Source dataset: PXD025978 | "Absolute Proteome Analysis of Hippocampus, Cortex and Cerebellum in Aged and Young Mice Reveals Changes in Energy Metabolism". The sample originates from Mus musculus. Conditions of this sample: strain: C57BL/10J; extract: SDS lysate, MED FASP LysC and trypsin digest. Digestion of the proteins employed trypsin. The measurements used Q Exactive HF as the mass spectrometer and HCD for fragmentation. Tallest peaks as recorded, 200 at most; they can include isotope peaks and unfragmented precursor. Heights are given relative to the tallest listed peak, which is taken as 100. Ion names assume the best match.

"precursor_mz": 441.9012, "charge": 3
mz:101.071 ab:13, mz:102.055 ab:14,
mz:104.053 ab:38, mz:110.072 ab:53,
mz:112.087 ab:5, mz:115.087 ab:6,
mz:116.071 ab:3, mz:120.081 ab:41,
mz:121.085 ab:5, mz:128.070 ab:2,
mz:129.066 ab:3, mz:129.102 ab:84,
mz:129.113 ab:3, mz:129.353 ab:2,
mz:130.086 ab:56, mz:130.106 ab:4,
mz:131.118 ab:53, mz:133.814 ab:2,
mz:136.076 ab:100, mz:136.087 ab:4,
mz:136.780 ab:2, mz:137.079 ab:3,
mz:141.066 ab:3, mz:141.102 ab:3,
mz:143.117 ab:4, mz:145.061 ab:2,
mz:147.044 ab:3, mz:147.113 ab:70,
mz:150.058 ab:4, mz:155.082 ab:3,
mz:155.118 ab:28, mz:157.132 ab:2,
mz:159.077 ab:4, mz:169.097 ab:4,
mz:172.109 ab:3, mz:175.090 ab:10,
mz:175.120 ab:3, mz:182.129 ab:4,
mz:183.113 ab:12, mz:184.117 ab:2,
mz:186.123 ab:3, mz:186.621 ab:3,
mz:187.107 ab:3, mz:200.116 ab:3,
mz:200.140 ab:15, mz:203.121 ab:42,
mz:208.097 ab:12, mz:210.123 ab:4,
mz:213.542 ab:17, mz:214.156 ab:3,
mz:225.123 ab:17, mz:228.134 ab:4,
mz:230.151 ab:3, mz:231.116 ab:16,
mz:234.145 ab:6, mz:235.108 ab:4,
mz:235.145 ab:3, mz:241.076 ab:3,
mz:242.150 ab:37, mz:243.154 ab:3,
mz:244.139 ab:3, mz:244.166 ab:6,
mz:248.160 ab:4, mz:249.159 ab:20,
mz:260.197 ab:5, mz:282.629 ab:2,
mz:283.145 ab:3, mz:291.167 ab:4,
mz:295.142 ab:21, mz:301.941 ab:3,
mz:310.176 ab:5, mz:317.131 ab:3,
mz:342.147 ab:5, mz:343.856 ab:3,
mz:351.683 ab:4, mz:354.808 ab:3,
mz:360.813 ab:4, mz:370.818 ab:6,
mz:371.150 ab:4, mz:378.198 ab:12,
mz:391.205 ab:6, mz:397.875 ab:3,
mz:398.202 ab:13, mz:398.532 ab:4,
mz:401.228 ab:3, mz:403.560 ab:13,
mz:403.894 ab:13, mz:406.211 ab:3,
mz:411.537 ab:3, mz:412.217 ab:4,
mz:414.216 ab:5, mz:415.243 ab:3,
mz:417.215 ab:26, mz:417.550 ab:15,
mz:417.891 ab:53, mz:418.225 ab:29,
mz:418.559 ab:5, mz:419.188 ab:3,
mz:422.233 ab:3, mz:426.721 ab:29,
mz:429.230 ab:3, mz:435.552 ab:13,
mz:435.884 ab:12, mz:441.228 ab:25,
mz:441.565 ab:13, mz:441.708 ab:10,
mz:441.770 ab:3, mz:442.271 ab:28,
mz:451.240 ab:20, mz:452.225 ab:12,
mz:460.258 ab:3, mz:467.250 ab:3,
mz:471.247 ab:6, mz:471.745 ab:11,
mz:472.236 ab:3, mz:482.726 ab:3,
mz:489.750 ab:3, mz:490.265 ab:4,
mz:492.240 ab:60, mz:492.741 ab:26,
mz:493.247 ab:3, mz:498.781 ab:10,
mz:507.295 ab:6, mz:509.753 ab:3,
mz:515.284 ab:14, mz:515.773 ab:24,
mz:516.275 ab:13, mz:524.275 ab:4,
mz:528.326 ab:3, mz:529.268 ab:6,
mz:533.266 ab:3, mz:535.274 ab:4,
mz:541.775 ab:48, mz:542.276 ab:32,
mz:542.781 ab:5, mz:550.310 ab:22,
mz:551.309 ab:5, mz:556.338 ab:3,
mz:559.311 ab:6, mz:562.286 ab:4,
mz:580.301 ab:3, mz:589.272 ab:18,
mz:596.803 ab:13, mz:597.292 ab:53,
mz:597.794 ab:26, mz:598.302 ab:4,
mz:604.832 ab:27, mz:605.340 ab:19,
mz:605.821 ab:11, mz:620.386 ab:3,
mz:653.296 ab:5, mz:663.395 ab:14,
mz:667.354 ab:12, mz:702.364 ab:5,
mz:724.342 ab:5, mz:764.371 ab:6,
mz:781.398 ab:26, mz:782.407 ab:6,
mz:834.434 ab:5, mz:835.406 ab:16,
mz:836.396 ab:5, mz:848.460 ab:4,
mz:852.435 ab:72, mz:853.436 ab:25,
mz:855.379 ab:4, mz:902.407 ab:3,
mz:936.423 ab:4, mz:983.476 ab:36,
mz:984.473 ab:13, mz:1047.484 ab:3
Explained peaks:
147.113	y1 +K
310.176	y2 +Y
667.354	y5 +SRN
781.398	y6 +N
391.205	y6 2+
852.435	y7 +A
426.721	y7 2+
983.476	y8 +M
492.240	y8 2+
541.775	y9 2+ +V
242.150	b2 +LQ
129.102	y1-H2O
130.086	y1-NH3
406.211	y3-H2O
764.371	y6-NH3
835.406	y7-NH3
533.266	y9-NH3 2+
596.803	y10-H2O 2+
597.292	y10-NH3 2+
225.123	b2-NH3
214.156	a2
200.140	QV-CO internal
203.121	VM-CO internal
228.134	QV internal
231.116	VM internal
244.139	SR internal
317.131	MAN internal
101.071	Imm-Q
104.053	Imm-M
112.087	Imm-R-NH3
129.113	Imm-R
136.076	Imm-Y
137.079	Imm-Y iso1
243.154	b2 iso1
492.741	y8 2+ iso1
493.247	y8 2+ iso2
542.276	y9 2+ iso1
542.781	y9 2+ iso2
597.794	y10-NH3 2+ iso1
782.407	y6 iso1
853.436	y7 iso1
984.473	y8 iso1
ID: LQVMANSRNYK
ID confidence: confident, 99%
Next best: n/a
Calculated monoisotopic mass: 1322.6765 Da
Precursor error: +4.0 ppm
Matched intensity: 48%
Cleavages seen: 7 of 10
From protein: Lysine--tRNA ligase (Kars1, Q99MN1)
Location: 152-162
Species: Mus musculus
Observed mass: 1322.682 Da
Order not fixed by the main ion series: L1-Q2, S7-N9